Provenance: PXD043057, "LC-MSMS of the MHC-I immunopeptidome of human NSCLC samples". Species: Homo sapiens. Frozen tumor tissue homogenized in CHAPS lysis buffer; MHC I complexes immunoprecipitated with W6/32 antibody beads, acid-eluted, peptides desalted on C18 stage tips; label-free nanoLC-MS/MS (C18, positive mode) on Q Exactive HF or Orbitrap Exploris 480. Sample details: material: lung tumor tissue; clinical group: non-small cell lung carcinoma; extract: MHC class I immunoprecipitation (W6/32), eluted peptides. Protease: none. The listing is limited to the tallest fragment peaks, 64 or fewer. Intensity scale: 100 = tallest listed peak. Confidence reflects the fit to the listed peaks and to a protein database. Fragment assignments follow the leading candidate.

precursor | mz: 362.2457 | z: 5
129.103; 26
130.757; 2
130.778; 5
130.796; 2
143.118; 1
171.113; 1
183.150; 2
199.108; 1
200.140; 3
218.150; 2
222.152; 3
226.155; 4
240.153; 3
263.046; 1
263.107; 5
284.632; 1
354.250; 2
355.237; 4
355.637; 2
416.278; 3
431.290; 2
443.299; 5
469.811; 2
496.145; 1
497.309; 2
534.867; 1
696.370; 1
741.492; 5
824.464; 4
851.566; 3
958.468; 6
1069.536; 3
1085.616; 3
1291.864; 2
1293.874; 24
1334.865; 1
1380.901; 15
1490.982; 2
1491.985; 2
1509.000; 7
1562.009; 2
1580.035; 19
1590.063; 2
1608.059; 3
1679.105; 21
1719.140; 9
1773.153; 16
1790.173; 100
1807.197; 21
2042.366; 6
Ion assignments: 218.150: y2, 443.299: y4, 222.152: y4 2+, 741.492: y7, 534.867: y10 2+, 1293.874: y12, 1380.901: y13, 1509.000: y14, 1580.035: y15, 1679.105: y16, 469.811: b9 2+, 1590.063: b15, 200.140: y2-H2O, 1490.982: y14-H2O, 1491.985: y14-NH3, 497.309: b5-NH3, 1807.197: precursor, 354.250: int PKK
Peptide matches:
1. KVAKSPKKAKVAKPKKA, probability 99%
PTMs: none
Elemental formula: C83H155N25O19
Calculated monoisotopic mass: 1806.1931 Da
Error: -0.5 ppm
Intensity explained: 38%
Source protein: Histone H1.2 (H1-2, P16403)
Position in protein: 169-185
Observed mass: 1806.192 Da